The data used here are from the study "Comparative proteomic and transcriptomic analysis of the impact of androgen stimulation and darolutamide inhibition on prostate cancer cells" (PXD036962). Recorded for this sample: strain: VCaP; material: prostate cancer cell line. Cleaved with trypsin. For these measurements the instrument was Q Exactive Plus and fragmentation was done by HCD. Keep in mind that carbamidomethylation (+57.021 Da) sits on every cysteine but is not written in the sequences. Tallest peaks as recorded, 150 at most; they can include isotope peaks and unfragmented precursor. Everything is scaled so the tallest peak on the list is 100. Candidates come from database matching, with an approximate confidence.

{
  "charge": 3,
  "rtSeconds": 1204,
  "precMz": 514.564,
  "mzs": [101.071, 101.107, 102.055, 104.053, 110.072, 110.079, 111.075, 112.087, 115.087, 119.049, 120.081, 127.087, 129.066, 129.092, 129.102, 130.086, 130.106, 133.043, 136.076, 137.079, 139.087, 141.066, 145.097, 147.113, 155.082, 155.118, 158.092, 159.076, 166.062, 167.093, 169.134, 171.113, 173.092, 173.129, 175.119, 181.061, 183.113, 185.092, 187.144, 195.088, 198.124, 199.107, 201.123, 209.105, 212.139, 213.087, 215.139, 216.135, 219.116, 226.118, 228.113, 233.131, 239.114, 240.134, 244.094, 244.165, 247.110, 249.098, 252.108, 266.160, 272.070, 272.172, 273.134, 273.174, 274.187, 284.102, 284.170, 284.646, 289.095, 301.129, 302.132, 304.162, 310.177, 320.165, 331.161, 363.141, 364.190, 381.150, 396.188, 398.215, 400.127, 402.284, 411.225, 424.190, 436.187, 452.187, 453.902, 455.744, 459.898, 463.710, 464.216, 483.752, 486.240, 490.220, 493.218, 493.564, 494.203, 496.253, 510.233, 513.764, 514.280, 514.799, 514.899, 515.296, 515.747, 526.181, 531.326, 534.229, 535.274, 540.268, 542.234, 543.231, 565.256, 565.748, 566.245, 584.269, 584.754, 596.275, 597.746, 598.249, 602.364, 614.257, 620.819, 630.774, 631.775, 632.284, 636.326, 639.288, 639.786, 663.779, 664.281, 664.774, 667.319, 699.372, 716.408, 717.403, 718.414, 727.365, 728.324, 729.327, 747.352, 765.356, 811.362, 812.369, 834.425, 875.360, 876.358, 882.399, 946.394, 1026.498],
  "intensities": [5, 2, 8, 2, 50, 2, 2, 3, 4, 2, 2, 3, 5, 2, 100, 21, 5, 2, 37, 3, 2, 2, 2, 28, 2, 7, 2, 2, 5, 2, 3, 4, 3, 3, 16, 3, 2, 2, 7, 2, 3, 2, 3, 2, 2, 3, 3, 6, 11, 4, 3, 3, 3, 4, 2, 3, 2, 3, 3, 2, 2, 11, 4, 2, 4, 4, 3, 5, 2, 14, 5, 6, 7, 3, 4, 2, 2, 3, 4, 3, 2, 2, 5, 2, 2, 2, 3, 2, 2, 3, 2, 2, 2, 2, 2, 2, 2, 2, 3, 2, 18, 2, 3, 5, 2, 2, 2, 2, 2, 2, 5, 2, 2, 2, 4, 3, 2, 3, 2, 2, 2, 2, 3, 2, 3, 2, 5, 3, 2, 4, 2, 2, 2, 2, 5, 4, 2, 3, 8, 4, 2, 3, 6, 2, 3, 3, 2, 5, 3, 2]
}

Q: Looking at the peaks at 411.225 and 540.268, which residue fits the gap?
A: The interval measures 129.043 and matches glutamate (E), residue mass 129.043.

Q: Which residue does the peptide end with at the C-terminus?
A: It is lysine (K).

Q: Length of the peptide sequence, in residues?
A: Length: 13 residues.

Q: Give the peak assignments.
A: 147.11 y1+ +K, 310.18 y2+ +Y, 411.23 y3+ +T, 540.27 y4+ +E, 728.32 y6+ +GM, 875.36 y7+ +M(+15.99), 946.39 y8+ +A, 542.23 y9++ +H, 663.78 y11++ +DQ, 216.14 b2+ +SK, 331.16 b3+ +D, 596.28 b5+ +QH, 667.32 b6+ +A, 436.19 b8++ +M(+15.99)G, 129.10 y1-H2O+, 130.09 y1-NH3+, 811.36 y7-CH4SO+, 882.40 y8-CH4SO+, 510.23 y9-CH4SO++, 597.75 y10-NH3++, 631.78 y11-CH4SO++, 198.12 b2-H2O+, 199.11 b2-NH3+, 381.15 int DQH, 452.19 int DQHA, 101.07 imm Q, 101.11 imm K, 102.06 imm E, 104.05 imm M, 110.07 imm H, 136.08 imm Y, 111.08 imm H iso1, 130.11 y1-H2O+ iso1, 137.08 imm Y iso1, 598.25 y10-NH3++ iso1, 664.28 y11++ iso1, 729.33 y6+ iso1, 812.37 y7-CH4SO+ iso1, 876.36 y7+ iso1

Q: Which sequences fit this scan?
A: SKDQHAM(+15.99)GMETYK
Confidence: 98%

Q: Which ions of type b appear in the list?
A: b2, b3, b5, b6 and b8.

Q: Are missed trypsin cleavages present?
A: Number missed: 1, directly after K2.